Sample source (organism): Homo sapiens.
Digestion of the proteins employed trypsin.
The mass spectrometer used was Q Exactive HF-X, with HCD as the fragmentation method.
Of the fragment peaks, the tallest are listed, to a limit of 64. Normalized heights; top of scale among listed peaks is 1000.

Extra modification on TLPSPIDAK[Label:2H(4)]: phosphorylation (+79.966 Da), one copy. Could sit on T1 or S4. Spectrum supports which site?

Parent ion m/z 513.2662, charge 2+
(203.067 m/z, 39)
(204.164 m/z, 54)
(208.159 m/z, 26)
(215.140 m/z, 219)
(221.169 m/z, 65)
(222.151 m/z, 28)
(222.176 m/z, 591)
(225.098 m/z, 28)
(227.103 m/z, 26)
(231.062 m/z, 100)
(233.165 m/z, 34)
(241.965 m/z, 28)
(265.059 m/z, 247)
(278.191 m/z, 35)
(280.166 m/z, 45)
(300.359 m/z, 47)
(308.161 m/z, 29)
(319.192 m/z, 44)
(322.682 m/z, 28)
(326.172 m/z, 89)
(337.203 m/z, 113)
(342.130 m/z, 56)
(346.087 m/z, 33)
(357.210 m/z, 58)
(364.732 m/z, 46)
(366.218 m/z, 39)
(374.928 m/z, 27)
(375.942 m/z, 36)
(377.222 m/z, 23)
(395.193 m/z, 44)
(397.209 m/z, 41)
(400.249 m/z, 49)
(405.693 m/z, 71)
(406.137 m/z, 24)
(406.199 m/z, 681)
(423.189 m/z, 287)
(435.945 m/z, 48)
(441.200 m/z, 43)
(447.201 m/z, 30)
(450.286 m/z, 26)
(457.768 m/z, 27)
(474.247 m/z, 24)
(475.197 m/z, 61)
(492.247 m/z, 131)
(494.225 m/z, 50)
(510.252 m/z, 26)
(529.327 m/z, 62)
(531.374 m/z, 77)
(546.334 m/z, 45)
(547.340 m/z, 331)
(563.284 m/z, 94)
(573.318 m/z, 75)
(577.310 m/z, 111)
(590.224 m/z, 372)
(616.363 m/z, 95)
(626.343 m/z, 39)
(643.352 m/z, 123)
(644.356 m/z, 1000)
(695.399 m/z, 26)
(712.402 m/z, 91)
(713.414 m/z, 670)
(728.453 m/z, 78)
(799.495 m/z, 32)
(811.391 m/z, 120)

Agreement with b2 at 215.140, y7(2+) at 406.199 and y7 at 811.391 is found for S4 but not for T1. The residue carrying it is S4: TLPS[Phospho]PIDAK[Label:2H(4)].

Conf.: 99%
Matched peaks:
204.164: y2-H2O
215.140: b2
222.176: y2
265.059: int. PS[Phospho]
319.192: y3-H2O
326.172: int. PID
337.203: y3
357.210: y7-H3PO4(2+)
397.209: int. PIDA
406.199: y7(2+)
450.286: y4
475.197: int. LPS[Phospho]P
529.327: y5-H2O
547.340: y5
590.224: int. PS[Phospho]PID
616.363: y6-H3PO4
713.414: y7-H3PO4
811.391: y7